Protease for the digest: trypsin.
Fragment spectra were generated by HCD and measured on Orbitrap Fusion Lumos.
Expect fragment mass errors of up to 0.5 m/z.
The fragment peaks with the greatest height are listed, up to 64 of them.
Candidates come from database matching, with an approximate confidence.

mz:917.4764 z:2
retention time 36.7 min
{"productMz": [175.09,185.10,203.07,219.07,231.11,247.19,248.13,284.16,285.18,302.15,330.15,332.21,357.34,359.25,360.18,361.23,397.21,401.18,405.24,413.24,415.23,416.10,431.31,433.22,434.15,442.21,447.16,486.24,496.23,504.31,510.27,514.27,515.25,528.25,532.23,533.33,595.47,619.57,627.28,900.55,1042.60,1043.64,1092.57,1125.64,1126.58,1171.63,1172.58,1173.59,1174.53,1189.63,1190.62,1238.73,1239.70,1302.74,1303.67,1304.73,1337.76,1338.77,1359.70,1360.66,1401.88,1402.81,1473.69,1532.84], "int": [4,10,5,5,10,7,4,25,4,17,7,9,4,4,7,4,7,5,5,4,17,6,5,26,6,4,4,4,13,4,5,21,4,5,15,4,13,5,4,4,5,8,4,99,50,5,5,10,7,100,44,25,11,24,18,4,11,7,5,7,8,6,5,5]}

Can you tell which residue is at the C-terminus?
It is arginine (R).

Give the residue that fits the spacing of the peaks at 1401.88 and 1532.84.
The difference is 130.96, which corresponds to methionine (M), residue mass 131.04.

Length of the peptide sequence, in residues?
16 residues.

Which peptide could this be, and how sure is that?
TTVMVIPTNEELM[Oxidation]IAR 99%

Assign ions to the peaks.
185.10 b2-18
203.07 b2
284.16 b3-18
302.15 b3
359.25 y3
405.24 a4
415.23 b4-18
416.10 b4-18 isotope
433.22 b4
434.15 b4 isotope
496.23 y8^2+
504.31 a5
514.27 b5-18
532.23 b5
533.33 b5 isotope
595.47 y10^2+
627.28 b6-18
1092.57 y9
1171.63 y10-18
1189.63 y10
1190.62 y10 isotope
1302.74 y11
1303.67 y11 isotope
1401.88 y12
1402.81 y12 isotope
1532.84 y13